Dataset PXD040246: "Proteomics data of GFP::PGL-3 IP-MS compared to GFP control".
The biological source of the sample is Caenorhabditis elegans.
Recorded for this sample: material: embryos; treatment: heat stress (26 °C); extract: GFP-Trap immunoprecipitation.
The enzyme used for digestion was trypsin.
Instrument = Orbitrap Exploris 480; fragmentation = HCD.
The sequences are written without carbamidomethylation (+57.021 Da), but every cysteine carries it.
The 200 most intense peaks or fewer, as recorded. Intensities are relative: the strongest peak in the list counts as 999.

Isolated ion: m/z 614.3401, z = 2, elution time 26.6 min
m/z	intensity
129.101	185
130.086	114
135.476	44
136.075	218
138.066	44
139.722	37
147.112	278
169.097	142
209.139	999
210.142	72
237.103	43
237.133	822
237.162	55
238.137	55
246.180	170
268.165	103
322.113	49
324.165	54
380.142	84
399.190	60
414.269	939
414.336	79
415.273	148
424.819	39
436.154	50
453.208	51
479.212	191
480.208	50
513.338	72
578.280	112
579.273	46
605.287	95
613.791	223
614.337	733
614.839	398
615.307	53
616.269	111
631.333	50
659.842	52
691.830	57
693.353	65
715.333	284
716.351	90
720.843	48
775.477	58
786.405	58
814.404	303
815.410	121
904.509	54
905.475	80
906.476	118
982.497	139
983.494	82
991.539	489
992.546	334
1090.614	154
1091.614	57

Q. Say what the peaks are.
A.
y1 +K	147.112
y2 +V	246.180
y4 +PA	414.269
y5 +V	513.338
y8 +EYV	904.509
y9 +S	991.539
y10 +V	1090.614
b2 +HV	237.133
b3 +S	324.165
b4 +E	453.208
b5 +Y	616.269
b6 +V	715.333
b7 +V	814.404
b9 +PA	982.497
y1-18	129.101
y1-17	130.086
a2	209.139
a7	786.405
prec(2+)	614.337
internal-PA	169.097
internal-VPA	268.165
internal-SEY	380.142
internal-VSEY	479.212
imm Y	136.075
a2 isotope	210.142
b2 isotope	238.137
y4 isotope	415.273
prec(2+) isotope	614.839
b7 isotope	815.410
b9 isotope	983.494
y9 isotope	992.546
y10 isotope	1091.614

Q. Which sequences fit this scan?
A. HVSEYVVPAVK
Confidence: 99%
Other contenders: none